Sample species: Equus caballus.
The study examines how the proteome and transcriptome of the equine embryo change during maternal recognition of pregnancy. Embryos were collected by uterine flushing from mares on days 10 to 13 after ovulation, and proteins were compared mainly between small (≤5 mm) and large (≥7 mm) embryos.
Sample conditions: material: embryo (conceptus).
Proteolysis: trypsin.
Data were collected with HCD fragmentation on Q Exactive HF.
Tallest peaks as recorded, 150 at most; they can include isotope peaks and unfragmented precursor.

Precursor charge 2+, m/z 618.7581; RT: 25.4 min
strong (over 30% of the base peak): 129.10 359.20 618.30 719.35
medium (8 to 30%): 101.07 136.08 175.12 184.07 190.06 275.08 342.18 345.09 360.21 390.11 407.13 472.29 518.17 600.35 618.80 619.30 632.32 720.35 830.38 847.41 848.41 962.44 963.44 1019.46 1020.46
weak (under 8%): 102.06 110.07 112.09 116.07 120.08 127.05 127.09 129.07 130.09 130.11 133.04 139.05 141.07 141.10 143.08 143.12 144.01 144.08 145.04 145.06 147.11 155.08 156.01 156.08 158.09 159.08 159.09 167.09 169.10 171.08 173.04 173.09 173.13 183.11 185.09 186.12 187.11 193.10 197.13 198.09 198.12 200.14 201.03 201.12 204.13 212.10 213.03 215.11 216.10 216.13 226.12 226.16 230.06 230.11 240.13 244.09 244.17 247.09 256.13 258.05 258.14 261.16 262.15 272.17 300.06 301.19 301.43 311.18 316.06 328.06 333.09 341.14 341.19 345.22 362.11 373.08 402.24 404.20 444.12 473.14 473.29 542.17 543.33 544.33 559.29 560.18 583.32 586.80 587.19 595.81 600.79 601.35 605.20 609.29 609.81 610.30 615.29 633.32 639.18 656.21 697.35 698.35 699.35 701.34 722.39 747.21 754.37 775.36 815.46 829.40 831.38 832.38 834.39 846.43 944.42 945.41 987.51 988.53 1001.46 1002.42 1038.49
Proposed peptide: (cam)-C(cam)GDQSC(cam)IPSR (highly likely)
Error: -0.5 ppm | Intensity explained: 54% | Backbone bonds with an ion: 9 of 9 | Species: Equus caballus | Order not fixed by the main ion series: none
Marked peaks:
- 175.12: y1
- 262.15: y2
- 359.20: y3
- 472.29: y4
- 632.32: y5
- 719.35: y6
- 847.41: y7
- 962.44: y8
- 1019.46: y9
- 275.08: b2
- 390.11: b3
- 518.17: b4
- 605.20: b5
- 158.09: y1-NH3
- 341.19: y3-H2O
- 342.18: y3-NH3
- 615.29: y5-NH3
- 701.34: y6-H2O
- 829.40: y7-H2O
- 830.38: y7-NH3
- 944.42: y8-H2O
- 945.41: y8-NH3
- 1002.42: y9-NH3
- 587.19: b5-H2O
- 747.21: b6-H2O
- 190.06: a1
- 247.09: a2
- 362.11: a3
- 185.09: int PS
- 198.09: int QS-H2O
- 216.10: int QS
- 244.09: int DQ
- 101.07: imm(Q)
- 112.09: imm(R-NH3)
- 133.04: imm(C(cam))
- 360.21: y3 iso1
- 473.29: y4 iso1
- 633.32: y5 iso1
- 720.35: y6 iso1
- 831.38: y7-NH3 iso1
- 832.38: y7-NH3 iso2
- 848.41: y7 iso1
- 963.44: y8 iso1
- 1020.46: y9 iso1